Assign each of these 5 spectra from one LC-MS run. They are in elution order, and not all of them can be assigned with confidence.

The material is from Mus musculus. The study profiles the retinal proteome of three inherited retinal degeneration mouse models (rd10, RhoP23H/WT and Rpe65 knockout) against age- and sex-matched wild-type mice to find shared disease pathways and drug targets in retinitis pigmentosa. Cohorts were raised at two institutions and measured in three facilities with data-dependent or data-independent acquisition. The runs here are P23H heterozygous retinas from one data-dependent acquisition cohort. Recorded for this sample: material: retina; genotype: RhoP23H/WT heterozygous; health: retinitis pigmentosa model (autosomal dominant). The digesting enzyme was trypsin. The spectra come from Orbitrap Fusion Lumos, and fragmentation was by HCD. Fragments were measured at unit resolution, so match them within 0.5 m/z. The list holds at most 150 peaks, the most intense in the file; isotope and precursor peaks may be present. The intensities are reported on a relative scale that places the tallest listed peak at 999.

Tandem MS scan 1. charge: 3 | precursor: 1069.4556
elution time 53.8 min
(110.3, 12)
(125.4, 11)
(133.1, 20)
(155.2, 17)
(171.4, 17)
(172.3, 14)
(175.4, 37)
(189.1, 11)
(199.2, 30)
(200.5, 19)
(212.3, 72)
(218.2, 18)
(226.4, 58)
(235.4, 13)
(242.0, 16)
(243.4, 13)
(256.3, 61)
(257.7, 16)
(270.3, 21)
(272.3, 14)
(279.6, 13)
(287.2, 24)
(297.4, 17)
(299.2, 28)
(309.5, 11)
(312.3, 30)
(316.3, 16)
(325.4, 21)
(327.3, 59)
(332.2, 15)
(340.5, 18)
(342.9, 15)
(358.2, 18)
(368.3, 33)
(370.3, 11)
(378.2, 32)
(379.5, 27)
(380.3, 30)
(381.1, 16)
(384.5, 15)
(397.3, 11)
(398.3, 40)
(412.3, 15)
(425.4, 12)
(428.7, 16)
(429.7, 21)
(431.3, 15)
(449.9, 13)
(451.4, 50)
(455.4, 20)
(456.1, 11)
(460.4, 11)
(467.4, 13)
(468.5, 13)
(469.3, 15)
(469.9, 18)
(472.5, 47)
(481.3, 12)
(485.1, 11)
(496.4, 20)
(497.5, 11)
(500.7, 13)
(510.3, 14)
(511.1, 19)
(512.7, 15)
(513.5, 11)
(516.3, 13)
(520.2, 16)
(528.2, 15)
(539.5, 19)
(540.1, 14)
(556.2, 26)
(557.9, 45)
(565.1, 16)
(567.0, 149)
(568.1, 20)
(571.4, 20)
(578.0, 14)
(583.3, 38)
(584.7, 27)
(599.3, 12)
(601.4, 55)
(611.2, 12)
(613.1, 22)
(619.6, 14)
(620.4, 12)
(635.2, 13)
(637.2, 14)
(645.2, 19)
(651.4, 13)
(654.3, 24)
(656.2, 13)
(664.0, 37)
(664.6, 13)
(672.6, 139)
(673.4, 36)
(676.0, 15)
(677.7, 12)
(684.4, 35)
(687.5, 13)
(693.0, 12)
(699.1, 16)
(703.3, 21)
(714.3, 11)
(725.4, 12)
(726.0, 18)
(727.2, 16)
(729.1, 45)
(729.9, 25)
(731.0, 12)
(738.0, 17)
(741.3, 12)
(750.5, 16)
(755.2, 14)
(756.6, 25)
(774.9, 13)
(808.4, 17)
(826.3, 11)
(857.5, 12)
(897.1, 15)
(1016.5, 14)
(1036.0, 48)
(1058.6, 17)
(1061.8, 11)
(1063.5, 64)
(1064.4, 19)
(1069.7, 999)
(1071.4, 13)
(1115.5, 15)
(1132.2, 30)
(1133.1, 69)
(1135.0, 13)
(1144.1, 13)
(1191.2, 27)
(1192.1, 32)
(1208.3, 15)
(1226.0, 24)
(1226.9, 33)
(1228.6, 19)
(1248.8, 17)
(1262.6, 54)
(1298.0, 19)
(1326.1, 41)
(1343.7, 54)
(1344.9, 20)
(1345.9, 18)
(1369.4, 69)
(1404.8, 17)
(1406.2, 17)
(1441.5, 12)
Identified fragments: Imm-H 110.3, y1 175.4, b2 199.2, b3 256.3, y2 312.3, b4 327.3, a5 370.3, b5-H2O 380.3, b5 398.3, b6-H2O 451.4, y3 472.5, y9++ 567.0, y4-H2O 583.3, y4 601.4, y11++ 672.6, b9 684.4, y12++ 729.1, prec-H2O+++ 1063.5, y11 1343.7, y26++ 1369.4, y27++ 1404.8
Candidates:
1. TPGAAASGAAAASEDGSC[+57.0215]GC[+57.0215]LPNPGTFEEC[+57.0215]HR with an M+1 precursor: leaning, 80%
2. TPGAAASGAAAASEDGSC[+57.0215]GC[+57.0215]LPN[+0.9840]PGTFEEC[+57.0215]HR: doubtful, 5%
3. another sequence or form: doubtful, 15%
The extra dalton could be deamidation or an isotope peak.

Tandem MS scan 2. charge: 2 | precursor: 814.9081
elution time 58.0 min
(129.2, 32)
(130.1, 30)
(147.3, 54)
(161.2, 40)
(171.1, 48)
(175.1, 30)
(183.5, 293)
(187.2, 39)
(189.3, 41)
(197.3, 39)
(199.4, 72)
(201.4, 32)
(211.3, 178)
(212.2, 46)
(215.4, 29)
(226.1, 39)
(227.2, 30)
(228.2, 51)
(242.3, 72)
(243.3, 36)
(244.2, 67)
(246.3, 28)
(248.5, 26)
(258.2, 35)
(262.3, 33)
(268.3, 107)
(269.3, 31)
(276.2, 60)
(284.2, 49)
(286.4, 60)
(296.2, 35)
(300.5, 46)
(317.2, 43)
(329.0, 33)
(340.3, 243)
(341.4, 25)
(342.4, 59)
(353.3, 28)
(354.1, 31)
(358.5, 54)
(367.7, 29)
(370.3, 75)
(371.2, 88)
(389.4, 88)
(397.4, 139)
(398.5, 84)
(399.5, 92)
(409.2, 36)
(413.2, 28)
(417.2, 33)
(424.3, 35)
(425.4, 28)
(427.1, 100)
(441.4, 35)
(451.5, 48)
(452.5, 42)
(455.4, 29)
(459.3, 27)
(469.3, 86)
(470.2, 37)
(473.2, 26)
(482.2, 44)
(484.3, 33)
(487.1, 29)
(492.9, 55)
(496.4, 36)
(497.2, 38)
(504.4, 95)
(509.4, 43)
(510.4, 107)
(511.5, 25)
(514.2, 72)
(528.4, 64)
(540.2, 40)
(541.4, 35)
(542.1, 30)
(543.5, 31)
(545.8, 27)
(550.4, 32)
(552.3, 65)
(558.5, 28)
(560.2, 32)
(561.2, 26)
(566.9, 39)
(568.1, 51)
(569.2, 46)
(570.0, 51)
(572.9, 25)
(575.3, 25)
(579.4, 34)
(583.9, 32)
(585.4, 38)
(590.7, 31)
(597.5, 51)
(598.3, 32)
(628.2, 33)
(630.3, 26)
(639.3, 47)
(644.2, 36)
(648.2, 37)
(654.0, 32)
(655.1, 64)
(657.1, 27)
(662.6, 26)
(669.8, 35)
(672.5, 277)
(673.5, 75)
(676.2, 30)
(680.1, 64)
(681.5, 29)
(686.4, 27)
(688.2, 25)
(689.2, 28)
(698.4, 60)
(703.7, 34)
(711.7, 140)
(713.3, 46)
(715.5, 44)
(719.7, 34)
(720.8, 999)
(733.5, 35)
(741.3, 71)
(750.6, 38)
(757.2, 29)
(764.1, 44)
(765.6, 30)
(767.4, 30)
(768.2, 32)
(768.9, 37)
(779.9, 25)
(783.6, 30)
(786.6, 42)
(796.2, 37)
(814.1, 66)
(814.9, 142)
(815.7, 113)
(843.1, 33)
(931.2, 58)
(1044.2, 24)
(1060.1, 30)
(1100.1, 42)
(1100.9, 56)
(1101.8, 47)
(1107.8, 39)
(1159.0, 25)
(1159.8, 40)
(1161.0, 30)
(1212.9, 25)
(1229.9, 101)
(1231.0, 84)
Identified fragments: y1 147.3, a2 161.2, b2 189.3, b3-H2O 268.3, b3 286.4, a4 or y3-H2O 371.2, y3 389.4, b4 399.5, y4 504.4, b5-H2O 510.4, b5-H2O isotope 511.5, b5 528.4, b6 585.4, y6 672.5, y6 isotope 673.5, y14++ 720.8
Candidates:
1. TSPIEGLSGN[+0.9840]PADLEK: tentative, 60%
2. TSPIEGLSGNPADLEK with an M+1 precursor: doubtful, 20%
3. another sequence or form: doubtful, 20%
The extra dalton could be deamidation or an isotope peak.

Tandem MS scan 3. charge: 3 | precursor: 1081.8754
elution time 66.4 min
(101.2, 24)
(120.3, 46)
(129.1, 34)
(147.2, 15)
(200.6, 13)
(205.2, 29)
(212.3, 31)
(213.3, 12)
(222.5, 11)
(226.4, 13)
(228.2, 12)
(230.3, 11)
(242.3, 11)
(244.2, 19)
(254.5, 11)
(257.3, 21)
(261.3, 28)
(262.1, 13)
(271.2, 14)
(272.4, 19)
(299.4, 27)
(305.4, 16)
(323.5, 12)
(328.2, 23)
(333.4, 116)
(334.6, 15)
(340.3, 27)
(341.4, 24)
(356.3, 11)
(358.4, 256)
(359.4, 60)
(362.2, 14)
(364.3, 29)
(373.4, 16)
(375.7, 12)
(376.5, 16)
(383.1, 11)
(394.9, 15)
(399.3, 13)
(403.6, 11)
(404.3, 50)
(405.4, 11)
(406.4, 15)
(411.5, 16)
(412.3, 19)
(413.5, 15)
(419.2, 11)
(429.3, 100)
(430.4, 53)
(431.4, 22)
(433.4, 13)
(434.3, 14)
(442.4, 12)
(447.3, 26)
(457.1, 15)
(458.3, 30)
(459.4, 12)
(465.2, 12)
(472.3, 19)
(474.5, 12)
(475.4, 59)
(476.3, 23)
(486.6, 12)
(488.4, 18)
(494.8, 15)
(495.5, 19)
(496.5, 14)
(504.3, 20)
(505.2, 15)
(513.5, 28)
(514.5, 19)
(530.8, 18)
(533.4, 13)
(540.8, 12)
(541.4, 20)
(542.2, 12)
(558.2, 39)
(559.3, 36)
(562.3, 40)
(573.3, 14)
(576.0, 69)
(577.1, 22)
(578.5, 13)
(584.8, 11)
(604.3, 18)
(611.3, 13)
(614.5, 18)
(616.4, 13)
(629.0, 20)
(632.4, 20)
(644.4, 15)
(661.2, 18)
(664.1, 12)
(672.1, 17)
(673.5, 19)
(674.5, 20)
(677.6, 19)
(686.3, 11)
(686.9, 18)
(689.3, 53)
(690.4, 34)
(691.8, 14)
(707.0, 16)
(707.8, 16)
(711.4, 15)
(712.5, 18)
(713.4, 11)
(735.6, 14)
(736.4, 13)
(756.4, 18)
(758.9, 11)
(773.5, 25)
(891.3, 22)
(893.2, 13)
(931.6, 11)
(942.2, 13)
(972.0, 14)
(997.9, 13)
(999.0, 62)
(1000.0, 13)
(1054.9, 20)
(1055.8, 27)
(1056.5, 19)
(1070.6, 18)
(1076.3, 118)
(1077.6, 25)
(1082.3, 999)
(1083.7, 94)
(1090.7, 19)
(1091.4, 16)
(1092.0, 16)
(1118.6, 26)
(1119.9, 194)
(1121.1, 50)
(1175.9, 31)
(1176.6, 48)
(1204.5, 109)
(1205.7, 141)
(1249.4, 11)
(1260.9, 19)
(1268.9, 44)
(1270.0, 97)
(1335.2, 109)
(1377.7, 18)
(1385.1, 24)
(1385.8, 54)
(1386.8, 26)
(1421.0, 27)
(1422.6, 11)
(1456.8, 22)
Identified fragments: Imm-F 120.3, y1-H2O 129.1, y1 147.2, b2 205.2, y2 261.3, b3 333.4, y3-H2O 340.3, y3 358.4, y3 isotope 359.4, b4 404.3, b4 isotope 405.4, y4 429.3, b5-NH3 458.3, b5-NH3 isotope 459.4, b5 475.4, b5 isotope 476.3, b7-H2O 689.3, y20++ 999.0, y21++ 1055.8, prec-H2O+++ 1076.3, y23++ 1119.9, y25++ 1204.5, y29++ 1421.0
Candidates:
1. FGQAATMEGIGAIGGTPPAFN[+0.9840]RPAPGAEFAPNK: tentative, 60%
2. FGQAATMEGIGAIGGTPPAFNRPAPGAEFAPN[+0.9840]K: doubtful, 10%
3. another sequence or form: doubtful, 30%
The doubt is over which residue is modified.

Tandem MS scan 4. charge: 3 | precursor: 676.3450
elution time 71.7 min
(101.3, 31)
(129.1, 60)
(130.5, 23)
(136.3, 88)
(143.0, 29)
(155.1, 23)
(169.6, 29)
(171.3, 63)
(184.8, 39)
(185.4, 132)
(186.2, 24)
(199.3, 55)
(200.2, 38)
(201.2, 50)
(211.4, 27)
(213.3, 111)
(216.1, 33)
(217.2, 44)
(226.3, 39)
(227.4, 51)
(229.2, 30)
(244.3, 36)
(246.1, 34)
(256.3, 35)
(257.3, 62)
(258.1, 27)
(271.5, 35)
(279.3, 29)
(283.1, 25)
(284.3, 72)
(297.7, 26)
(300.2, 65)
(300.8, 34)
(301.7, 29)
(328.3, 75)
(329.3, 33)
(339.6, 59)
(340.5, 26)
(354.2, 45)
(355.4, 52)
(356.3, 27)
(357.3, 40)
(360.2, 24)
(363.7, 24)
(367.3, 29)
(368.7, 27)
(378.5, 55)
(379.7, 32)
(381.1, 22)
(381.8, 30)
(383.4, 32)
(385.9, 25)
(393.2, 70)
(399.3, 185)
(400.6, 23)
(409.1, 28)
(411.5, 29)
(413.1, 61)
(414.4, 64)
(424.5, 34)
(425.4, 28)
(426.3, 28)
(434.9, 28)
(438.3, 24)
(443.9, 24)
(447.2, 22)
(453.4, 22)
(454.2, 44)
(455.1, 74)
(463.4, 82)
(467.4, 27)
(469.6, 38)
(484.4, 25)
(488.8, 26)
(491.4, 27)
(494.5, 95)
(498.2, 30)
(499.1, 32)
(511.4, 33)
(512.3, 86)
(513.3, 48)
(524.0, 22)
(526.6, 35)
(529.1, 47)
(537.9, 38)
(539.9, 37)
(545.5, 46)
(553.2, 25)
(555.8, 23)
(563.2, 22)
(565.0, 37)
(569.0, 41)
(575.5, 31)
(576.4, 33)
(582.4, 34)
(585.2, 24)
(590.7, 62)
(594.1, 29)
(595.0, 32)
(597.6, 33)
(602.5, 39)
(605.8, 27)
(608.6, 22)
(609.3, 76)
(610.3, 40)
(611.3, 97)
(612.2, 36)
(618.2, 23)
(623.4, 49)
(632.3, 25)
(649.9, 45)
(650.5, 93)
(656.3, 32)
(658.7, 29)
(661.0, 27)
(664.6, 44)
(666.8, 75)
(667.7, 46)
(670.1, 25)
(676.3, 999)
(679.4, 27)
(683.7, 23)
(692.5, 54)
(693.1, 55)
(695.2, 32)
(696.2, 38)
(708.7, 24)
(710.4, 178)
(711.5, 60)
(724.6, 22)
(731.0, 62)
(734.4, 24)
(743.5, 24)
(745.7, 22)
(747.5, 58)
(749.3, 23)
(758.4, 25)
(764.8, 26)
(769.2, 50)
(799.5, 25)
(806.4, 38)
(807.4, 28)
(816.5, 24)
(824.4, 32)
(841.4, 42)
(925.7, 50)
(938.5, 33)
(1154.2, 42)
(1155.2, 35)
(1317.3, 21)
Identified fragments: b2 129.1, Imm-Y 136.3, y2 246.1, b3 257.3, b4 328.3, y3 393.2, b5 399.3, y8++ 463.4, b6 512.3, y5 609.3, y5 isotope 610.3, b7 611.3, b7 isotope 612.2, y6 710.4, y6 isotope 711.5, y7-H2O 806.4, y7 824.4
Candidates:
1. GAQAAIVVYDITNTDTFAR with an M+1 precursor: fairly confident, 85%
2. another sequence or form: doubtful, 15%
Mods: none
Elemental formula: C89H140N24O30
Intensity explained: 18%

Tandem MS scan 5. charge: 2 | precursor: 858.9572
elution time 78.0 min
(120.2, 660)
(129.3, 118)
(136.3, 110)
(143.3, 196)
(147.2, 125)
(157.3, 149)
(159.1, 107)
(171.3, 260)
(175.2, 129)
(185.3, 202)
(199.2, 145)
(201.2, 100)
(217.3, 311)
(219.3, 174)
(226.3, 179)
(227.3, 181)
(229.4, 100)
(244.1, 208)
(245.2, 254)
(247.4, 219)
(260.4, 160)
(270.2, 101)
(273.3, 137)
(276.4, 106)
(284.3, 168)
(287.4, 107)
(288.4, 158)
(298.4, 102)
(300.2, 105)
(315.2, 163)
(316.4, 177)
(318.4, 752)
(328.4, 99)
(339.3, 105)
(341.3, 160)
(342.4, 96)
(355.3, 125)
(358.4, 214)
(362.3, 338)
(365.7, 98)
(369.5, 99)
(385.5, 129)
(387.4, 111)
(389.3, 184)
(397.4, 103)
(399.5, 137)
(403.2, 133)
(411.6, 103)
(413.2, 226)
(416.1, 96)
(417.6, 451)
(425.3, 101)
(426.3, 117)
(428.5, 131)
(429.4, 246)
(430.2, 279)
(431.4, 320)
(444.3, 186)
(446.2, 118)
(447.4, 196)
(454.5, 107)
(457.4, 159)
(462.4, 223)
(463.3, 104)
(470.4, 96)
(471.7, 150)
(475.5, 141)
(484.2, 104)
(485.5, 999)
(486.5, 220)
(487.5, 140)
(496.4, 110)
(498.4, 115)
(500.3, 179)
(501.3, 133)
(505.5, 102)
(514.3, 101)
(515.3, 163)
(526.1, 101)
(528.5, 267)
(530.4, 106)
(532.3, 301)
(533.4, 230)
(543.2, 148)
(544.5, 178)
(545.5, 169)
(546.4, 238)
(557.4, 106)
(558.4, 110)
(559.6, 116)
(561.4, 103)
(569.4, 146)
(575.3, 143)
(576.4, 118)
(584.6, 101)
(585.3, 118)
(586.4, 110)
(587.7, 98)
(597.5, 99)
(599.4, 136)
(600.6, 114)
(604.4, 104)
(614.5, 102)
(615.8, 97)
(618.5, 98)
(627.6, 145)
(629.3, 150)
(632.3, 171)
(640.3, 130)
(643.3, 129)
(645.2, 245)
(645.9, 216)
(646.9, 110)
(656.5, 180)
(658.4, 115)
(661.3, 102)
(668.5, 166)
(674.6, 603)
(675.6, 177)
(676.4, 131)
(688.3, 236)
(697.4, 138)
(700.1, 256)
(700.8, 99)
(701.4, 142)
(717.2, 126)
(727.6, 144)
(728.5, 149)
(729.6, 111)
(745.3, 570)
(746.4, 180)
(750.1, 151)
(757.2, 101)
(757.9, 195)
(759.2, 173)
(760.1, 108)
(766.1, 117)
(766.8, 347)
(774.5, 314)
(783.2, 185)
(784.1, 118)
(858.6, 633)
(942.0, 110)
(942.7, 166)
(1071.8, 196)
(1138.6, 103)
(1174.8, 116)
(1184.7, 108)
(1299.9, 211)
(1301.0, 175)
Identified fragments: none made
Candidates: unassigned